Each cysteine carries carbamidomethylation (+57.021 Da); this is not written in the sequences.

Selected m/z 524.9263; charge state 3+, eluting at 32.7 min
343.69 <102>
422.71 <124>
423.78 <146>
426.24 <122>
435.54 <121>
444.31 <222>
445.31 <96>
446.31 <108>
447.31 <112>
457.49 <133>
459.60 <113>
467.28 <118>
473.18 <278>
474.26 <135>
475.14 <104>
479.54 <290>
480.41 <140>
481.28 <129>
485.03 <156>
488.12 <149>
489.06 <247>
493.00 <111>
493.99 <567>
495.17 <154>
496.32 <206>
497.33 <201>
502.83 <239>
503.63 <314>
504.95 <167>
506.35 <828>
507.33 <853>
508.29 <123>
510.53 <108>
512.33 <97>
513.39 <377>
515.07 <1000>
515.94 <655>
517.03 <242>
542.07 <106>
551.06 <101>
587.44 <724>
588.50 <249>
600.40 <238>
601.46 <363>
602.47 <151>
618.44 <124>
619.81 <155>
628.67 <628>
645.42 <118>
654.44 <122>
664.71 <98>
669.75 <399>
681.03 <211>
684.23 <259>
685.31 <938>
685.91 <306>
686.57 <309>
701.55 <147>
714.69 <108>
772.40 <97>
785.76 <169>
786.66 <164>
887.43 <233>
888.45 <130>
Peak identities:
y4	473.18
y5 +N	587.44
y6 +V	686.57
b7	772.40
b8 +D	887.43
b8²⁺	444.31
b9²⁺ +V	493.99
b10²⁺ +N	551.06
b11²⁺ +V	600.40
y5 13C	588.50
b8 13C	888.45
Putative peptide: FDHSVDADVNVNLK (50%)

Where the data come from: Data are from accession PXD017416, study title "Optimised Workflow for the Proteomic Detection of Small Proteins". The sample is from Bacillus subtilis subsp. subtilis str. 168. Conditions of this sample: strain: 168 trp+; material: cells (intracellular proteins); extract: Lys-C digest; method: LTQ Orbitrap Elite, CID. Dissociation method: CID. Fragment masses are of low resolution, good to about 0.5 m/z.